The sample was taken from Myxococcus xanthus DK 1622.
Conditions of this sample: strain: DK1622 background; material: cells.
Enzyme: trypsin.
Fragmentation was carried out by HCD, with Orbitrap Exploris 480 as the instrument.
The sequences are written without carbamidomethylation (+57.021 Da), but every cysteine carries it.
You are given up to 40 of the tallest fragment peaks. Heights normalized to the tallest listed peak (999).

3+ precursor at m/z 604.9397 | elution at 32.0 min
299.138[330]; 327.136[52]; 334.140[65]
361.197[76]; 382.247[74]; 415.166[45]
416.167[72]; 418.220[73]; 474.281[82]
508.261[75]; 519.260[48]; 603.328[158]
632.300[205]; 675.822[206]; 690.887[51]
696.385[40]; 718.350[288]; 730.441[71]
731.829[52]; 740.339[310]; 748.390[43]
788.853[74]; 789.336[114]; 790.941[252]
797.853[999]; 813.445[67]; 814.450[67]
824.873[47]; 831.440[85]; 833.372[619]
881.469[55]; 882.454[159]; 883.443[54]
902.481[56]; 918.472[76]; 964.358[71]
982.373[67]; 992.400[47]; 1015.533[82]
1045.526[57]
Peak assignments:
361.197	y_2
474.281	y_3
603.328	y_4
718.350	y_5
831.440	y_6
918.472	y_7
1015.533	y_8
508.261	y_8++
632.300	y_10++
675.822	y_11++
740.339	y_12++
797.853	y_13++
833.372	y_14++
334.140	b_3
982.373	b_9
731.829	y_12-NH3++
788.853	y_13-H2O++
789.336	y_13-NH3++
824.873	y_14-NH3++
964.358	b_9-H2O
Proposed peptide: FADESPEPSLDELWR with a sodium ion in place of a proton (+21.982 Da) (unlocalised) (probable, 90%)
Species: Myxococcus xanthus | Precursor neutral mass: 1811.797 Da